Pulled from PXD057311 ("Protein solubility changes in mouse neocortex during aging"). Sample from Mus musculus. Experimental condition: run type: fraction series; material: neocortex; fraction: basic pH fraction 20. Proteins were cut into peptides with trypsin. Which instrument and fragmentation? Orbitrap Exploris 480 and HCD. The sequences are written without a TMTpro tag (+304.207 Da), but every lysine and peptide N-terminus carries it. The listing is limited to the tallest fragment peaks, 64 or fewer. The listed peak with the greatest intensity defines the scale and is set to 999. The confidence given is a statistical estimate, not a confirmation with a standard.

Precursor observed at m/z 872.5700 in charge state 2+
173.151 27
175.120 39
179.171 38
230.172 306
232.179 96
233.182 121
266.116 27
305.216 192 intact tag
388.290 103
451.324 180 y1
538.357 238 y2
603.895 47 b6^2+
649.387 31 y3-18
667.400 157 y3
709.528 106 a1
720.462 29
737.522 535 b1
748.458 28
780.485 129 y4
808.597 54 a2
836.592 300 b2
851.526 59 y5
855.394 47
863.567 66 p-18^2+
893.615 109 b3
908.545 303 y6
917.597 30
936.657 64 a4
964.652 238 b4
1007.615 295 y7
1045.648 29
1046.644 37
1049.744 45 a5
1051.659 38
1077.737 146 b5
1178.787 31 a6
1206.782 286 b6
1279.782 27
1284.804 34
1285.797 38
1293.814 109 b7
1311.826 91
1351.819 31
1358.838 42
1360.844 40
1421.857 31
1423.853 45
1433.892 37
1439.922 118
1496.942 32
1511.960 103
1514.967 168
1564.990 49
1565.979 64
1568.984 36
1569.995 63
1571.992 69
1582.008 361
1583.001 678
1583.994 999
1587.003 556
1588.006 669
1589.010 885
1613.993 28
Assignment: KVGALESK
Conf.: 0.99
Modified residues: only the fixed ones
Formula: C60[13C]21H141N13[15N]6O21
Monoisotopic mass: 1743.1076 Da
Mass error: +10.2 ppm
Intensity explained: 37%
Bonds covered: 7 of 7
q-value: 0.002
Residues whose order the peaks leave open: none